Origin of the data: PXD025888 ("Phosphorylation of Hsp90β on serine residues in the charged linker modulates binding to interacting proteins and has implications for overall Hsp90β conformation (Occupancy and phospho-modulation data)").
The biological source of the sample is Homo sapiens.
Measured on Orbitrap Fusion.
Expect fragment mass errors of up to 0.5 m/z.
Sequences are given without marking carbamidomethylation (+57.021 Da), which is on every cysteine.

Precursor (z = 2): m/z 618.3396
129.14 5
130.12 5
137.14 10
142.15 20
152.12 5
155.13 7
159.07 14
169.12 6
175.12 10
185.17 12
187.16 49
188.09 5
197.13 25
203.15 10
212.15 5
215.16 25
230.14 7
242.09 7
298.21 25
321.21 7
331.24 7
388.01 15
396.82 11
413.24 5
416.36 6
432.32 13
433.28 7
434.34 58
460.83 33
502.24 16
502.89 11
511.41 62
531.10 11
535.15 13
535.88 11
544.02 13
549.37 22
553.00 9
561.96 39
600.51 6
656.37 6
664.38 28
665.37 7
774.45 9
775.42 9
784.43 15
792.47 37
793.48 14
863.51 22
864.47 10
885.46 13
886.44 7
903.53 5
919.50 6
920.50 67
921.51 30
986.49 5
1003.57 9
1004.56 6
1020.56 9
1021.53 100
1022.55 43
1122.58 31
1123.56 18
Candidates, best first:
1. ITTGAQDDLR[+10.0083]K[+8.0142], probability 0.99
Modifications: a heavy SILAC label on R10 and a heavy SILAC label on K11
Formula: C38[13C]12H88N10[15N]6O19
Precursor error: +0.8 ppm
Intensity explained: 76%
Backbone bonds with an ion: 10 of 10
Protein match: Mitochondrial inner membrane m-AAA protease component AFG3L2 (AFG3L2, Q9Y4W6)
Residues: 642-652
Organism: Homo sapiens
Observed mass: 1234.665 Da
Ions assigned: 137.14 y1-H2O | 155.13 y1 | 187.16 a2 | 197.13 b2-H2O | 215.16 b2 | 298.21 b3-H2O | 321.21 y2 | 396.82 y6^2+ | 432.32 y7^2+ | 434.34 y3 | 460.83 y8^2+ | 502.24 y9-H2O^2+ | 511.41 y9^2+ | 549.37 y4 | 553.00 y10-H2O^2+ | 561.96 y10^2+ | 664.38 y5 | 665.37 y5 iso1 | 774.45 y6-H2O | 775.42 y6-NH3 | 784.43 b8-H2O | 792.47 y6 | 793.48 y6 iso1 | 863.51 y7 | 864.47 y7 iso1 | 903.53 y8-NH3 | 920.50 y8 | 921.51 y8 iso1 | 1003.57 y9-H2O | 1021.53 y9 | 1022.55 y9 iso1 | 1122.58 y10 | 1123.56 y10 iso1